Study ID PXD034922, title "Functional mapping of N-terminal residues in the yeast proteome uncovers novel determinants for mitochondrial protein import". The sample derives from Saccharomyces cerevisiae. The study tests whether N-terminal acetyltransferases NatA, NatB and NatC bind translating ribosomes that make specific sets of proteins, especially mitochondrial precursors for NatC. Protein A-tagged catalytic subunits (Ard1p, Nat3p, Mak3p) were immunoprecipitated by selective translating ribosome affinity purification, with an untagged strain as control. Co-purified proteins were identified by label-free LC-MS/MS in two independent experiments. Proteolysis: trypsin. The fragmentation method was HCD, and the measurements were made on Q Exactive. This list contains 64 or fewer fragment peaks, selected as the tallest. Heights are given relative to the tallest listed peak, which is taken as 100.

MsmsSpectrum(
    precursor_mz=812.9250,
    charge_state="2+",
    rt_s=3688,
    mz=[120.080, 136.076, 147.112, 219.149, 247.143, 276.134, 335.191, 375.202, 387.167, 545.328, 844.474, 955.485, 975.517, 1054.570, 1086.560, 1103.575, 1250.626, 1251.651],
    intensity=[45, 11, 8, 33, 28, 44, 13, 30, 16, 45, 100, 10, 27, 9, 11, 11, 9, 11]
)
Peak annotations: 147.112 y1, 335.191 y3, 545.328 y5, 844.474 y8, 975.517 y9, 1103.575 y10, 247.143 b2, 375.202 b3, 219.149 a2, 276.134 internal FQ, 120.080 immonium F
Sequences that fit: {"VFQFQMPTTPISTK": "99%"}
PTMs: none
Calculated mass: 1623.8331 Da
Backbone bonds with an ion: 8 of 13
Measured neutral mass: 1623.835 Da
Order not shown by the fragments: V1-F2, P7-T9, P10-I11, S12-T13